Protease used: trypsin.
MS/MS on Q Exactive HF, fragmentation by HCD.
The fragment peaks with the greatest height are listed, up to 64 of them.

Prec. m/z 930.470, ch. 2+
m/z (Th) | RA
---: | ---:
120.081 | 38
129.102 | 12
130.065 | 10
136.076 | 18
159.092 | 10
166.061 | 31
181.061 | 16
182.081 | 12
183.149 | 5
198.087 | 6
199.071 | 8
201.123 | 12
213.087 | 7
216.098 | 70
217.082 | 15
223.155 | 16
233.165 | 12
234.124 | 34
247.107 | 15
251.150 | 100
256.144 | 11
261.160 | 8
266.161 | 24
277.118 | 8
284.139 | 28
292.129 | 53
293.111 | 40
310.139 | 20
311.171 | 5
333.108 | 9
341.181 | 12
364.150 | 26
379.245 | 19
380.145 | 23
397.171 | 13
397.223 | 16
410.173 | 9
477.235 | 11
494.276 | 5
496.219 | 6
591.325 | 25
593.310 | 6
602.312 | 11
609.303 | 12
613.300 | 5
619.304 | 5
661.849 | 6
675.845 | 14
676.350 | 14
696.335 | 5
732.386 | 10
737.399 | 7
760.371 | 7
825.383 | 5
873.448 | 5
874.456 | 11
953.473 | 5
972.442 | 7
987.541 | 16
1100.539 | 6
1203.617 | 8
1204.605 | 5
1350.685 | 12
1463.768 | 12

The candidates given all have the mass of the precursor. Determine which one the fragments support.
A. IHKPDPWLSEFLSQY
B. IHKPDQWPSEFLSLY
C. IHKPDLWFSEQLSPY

Option A: IHKPDPWLSEFLSQY. Matching b and y ions: 15 for A, 4 for B and 4 for C.

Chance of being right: 99%
Fragment ions:
ion	m/z
y1	182.081
y2	310.139
y3	397.171
b2	251.150
b3	379.245
b5	591.325
b7	874.456
b8	987.541
b8^2	494.276
b10	1203.617
b10^2	602.312
b11	1350.685
b11^2	675.845
b12	1463.768
b12^2	732.386
y2-H2O	292.129
y2-NH3	293.111
y3-NH3	380.145
b10-H2O^2	593.310
a2	223.155
internal SQ-H2O	198.087
internal SE-H2O	199.071
internal LS	201.123
internal PD	213.087
internal SQ	216.098
internal SE	217.082
internal FL-CO	233.165
internal PW-CO	256.144
internal FL	261.160
internal HK	266.161
internal EF	277.118
internal PW	284.139
internal KPD	341.181
internal SEF	364.150
internal PWL	397.223
internal LSEF	477.235
internal PDPW	496.219
internal PDPWL	609.303
internal PWLSE	613.300
internal PDPWLS	696.335
internal PWLSEF	760.371
immonium F	120.081
immonium Y	136.076
immonium W	159.092
b11^2 isotope	676.350